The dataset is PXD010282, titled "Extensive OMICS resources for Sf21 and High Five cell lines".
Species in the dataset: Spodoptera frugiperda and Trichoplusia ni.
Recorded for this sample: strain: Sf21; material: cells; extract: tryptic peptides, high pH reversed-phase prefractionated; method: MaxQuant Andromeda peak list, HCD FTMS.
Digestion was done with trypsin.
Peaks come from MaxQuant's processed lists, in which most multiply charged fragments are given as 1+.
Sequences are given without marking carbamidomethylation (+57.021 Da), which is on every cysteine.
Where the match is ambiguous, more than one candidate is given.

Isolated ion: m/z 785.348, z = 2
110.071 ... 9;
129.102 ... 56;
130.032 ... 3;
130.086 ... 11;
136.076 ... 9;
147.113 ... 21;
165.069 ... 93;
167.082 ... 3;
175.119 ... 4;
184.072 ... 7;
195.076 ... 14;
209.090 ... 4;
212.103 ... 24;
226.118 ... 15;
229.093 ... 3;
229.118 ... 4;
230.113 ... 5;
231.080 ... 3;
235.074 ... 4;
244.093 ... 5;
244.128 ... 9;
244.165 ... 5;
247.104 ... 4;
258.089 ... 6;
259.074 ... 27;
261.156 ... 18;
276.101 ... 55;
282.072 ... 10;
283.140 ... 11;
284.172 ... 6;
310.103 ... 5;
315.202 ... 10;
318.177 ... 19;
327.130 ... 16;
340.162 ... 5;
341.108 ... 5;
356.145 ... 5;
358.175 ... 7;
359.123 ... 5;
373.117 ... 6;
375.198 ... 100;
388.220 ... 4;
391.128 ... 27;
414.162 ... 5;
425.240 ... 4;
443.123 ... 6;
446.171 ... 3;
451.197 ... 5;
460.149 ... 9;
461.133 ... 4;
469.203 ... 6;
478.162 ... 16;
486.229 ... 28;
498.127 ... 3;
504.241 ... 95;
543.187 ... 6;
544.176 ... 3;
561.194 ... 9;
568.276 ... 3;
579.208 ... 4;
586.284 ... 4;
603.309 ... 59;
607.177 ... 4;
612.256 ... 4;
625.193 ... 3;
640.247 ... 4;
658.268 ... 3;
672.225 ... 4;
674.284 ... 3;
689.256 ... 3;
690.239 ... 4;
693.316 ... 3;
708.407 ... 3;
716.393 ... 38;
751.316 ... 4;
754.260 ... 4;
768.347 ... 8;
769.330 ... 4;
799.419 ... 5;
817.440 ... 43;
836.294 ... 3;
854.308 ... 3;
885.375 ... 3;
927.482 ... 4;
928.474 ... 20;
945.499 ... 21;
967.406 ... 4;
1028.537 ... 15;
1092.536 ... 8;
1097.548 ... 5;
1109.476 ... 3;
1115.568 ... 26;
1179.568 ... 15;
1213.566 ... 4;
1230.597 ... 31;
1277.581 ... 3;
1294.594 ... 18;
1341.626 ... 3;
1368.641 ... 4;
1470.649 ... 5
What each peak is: y1-H2O at 129.10 | y1-NH3 at 130.09 | y1 at 147.11 | b2-CH4SO at 212.10 | int(GGN) at 229.09 | int(VE) at 229.12 | int(QT) at 230.11 | int(SM[+15.9949]) at 235.07 | int(QD) at 244.09 | y2-NH3 at 244.13 | b2-H2O at 258.09 | b2-NH3 at 259.07 | y2 at 261.16 | b2 at 276.10 | y3 at 318.18 | b3-CH4SO at 327.13 | y4-NH3 at 358.18 | b3-H2O at 373.12 | y4 at 375.20 | b3 at 391.13 | b4-CH4SO at 414.16 | b4-H2O at 460.15 | b4-NH3 at 461.13 | b4 at 478.16 | y5-H2O at 486.23 | y5 at 504.24 | b5-CH4SO at 561.19 | y6-NH3 at 586.28 | y6 at 603.31 | b5 at 625.19 | b6-CH4SO at 689.26 | y7 at 716.39 | y8 at 817.44 | b7-H2O at 836.29 | b7 at 854.31 | y9-H2O at 927.48 | y9-NH3 at 928.47 | y9 at 945.50 | y10-CH4SO at 1028.54 | y10 at 1092.54 | y11-CH4SO at 1115.57 | y11 at 1179.57 | y12-CH4SO at 1230.60 | y12 at 1294.59
Assignment: M[+15.9949]QDSM[+15.9949]QTLVEGGNK
Estimated confidence: very high, 99%
Alternatives: -
PTMs: oxidation on M1 and oxidation on M5
Elemental formula: C61H104N18O26S2
Calculated monoisotopic mass: 1568.6811 Da
Explained intensity: 71%
Cleavages seen: 12 of 13